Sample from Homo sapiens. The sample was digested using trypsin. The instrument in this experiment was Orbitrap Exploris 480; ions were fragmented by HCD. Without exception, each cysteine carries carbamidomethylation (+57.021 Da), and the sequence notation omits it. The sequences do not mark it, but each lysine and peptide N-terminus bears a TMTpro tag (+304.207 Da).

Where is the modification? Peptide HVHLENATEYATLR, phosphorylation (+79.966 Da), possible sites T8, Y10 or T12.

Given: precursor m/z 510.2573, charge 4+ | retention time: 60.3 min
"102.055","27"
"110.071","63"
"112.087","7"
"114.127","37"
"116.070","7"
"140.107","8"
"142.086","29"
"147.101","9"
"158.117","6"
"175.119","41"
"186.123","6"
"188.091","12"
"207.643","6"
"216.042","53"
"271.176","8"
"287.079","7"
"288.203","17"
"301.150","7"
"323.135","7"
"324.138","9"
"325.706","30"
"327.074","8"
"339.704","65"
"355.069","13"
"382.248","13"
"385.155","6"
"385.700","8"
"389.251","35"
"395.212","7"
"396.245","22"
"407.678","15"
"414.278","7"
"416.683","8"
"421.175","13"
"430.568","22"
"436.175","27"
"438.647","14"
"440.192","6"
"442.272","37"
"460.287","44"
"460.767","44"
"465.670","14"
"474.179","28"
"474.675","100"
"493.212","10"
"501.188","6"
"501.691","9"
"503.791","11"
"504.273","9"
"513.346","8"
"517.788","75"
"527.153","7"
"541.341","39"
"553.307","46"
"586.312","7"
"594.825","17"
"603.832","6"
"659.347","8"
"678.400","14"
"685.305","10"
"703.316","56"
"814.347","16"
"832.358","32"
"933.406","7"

Y10 fits y6++ at 416.683, y5 at 703.316 and y6 at 832.358; the alternative, T8, fails to. The site that agrees with y3 at 389.251 and y4 at 460.287 is Y10 and not T12. The peptide is HVHLENATEY[Phospho]ATLR, with the modification on Y10.

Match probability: 0.99
Ion assignments:
517.788: b6++
339.704: b3++
110.071: imm. H
703.316: y5
216.042: imm. Y(ph)
553.307: b7++
460.287: y4
460.767: b5++
175.119: y1
541.341: b2
442.272: b1
389.251: y3
832.358: y6
102.055: imm. E
396.245: b4++
594.825: b8-H2O++
288.203: y2
814.347: y6-H2O
407.678: y6-H2O++
678.400: b3
685.305: y5-H2O
416.683: y6++
659.347: b9-H2O++
513.346: a2
271.176: b2++
933.406: y7
112.087: imm. R-NH3
414.278: a1
186.123: y3-H2O++
603.832: b8++